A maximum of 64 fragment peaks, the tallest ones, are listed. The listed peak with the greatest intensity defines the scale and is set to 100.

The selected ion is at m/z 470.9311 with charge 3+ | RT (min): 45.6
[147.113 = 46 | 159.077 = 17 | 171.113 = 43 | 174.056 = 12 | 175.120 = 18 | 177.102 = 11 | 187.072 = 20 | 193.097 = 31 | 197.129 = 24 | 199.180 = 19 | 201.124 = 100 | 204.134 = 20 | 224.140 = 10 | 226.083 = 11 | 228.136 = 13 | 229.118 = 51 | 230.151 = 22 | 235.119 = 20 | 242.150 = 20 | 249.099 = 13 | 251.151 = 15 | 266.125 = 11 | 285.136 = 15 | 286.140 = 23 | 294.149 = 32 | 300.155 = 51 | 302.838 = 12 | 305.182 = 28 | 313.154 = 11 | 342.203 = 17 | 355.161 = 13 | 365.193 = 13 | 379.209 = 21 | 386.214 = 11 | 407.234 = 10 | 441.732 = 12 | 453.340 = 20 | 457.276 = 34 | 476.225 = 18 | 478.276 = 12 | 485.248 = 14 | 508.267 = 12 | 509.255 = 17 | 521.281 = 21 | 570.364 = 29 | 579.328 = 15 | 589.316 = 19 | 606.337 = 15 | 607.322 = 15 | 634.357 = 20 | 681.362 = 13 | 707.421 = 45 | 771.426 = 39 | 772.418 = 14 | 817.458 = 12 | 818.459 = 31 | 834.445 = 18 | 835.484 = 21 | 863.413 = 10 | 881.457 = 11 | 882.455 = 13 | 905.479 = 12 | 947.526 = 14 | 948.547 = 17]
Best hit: VADLLQHINLM(ox)K
Match confidence: very strong, 99%
Modified residues: oxidation on M11; Molecular formula: C62H107N17O18S; Monoisotopic mass: 1409.7701 Da; Precursor mass error: +1.0 ppm; Intensity explained: 40%; Bond coverage: 8 of 11; Species: Homo sapiens; Observed mass: 1409.771 Da; Order taken from the database: V1-A2, L4-Q6
Peaks accounted for:
- 147.113: y(1)
- 294.149: y(2)
- 407.234: y(3)
- 521.281: y(4)
- 634.357: y(5)
- 771.426: y(6)
- 386.214: y(6) 2+
- 171.113: b(2)
- 286.140: b(3)
- 230.151: y(2)-CH4SO
- 457.276: y(4)-CH4SO
- 570.364: y(5)-CH4SO
- 707.421: y(6)-CH4SO
- 835.484: y(7)-CH4SO
- 882.455: y(7)-NH3
- 441.732: y(7)-NH3 2+
- 300.155: internal ADL
- 342.203: internal DLL
- 365.193: internal HIN
- 379.209: internal LQH
- 478.276: internal HINL

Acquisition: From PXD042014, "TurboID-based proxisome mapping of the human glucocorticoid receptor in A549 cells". This sample is of Homo sapiens origin. The sample was digested using trypsin. Spectra were acquired by HCD fragmentation; the instrument was Q Exactive HF.